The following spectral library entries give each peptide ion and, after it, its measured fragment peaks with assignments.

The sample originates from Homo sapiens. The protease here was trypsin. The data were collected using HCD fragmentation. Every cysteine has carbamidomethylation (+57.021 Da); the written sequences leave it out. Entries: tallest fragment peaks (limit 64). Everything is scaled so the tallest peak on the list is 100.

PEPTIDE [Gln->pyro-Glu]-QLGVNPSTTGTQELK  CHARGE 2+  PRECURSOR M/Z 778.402
-----
108.614=2
120.081=10
129.102=37 <y1-H2O>
130.086=11 <y1-NH3>
139.194=2
147.113=10 <y1>
157.097=10
157.134=3
184.820=3
185.128=4
201.122=3
212.102=4
214.118=5
214.431=2
225.123=3 <b2>
233.164=9
260.284=3
261.159=6
271.140=14 <internal-GVN>
275.597=3
276.155=5
344.145=34
351.166=4
353.217=48 <a4>
366.538=3
370.167=3
381.213=16 <b4>
391.231=3
415.182=34
418.697=3
448.543=3
450.230=4
462.344=3
467.222=16
495.253=11 <b5>
498.018=4
498.098=3
515.751=33
528.257=2
531.275=13 <y10 2+>
618.341=3 <y5>
619.741=3
624.307=11
675.363=15 <y6>
677.833=3
720.288=3
727.318=13
757.331=5
776.412=17 <y7>
836.383=5
877.461=13 <y8>
933.437=11
964.494=6 <y9>
976.162=10
1030.494=100
1043.530=5 <y10-H2O>
1061.324=4
1061.547=80 <y10>
1158.563=4 <y11-NH3>
1175.580=11 <y11>
1186.552=3
1454.572=3
1525.469=4
-----
ID confidence: 99%